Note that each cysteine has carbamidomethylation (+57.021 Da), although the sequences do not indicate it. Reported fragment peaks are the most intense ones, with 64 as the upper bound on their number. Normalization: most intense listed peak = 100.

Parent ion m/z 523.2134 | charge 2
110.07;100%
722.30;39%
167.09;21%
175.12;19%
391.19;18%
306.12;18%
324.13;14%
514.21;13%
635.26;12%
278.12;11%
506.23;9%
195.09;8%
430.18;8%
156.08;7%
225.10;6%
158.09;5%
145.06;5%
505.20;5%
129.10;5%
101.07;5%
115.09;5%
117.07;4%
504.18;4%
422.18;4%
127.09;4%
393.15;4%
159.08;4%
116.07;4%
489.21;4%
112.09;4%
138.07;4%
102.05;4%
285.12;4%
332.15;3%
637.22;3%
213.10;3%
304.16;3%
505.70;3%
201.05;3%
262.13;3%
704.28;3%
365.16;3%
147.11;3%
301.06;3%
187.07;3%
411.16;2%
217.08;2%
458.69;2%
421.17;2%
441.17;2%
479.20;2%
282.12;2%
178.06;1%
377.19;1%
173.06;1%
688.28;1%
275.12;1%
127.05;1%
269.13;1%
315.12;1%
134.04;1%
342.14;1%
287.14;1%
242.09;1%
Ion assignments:
* 102.05 = a1
* 110.07 = H immonium
* 112.09 = R-NH3 immonium
* 158.09 = y1-NH3
* 159.08 = a2
* 167.09 = internal GH-CO
* 175.12 = y1
* 187.07 = b2
* 195.09 = internal GH
* 217.08 = internal SE
* 225.10 = internal HS
* 282.12 = internal GHS
* 287.14 = y2-NH3
* 304.16 = y2
* 306.12 = b3-H2O
* 324.13 = b3
* 391.19 = y3
* 393.15 = b4-H2O
* 411.16 = b4
* 421.17 = y7-H2O^2+
* 430.18 = y7^2+
* 458.69 = y8^2+
* 514.21 = precursor-H2O^2+
* 635.26 = y5
* 637.22 = b6-H2O
* 704.28 = y6-H2O
* 722.30 = y6
Sequence: EGHSEDSER [almost certain, 99%]
Modifications: none; Mass error: +1.4 ppm; Matched intensity: 72%; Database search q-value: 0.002; Precursor neutral mass: 1044.412 Da; Specificity: one end was not made by the enzyme; Residues the ladder does not order: E5-D6

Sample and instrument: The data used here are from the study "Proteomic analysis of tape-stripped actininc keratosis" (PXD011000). This sample is of Homo sapiens origin. Sample conditions: material: skin stratum corneum (tape strip); clinical group: normal skin. Digested with trypsin. The measurements used Q Exactive as the mass spectrometer and HCD for fragmentation.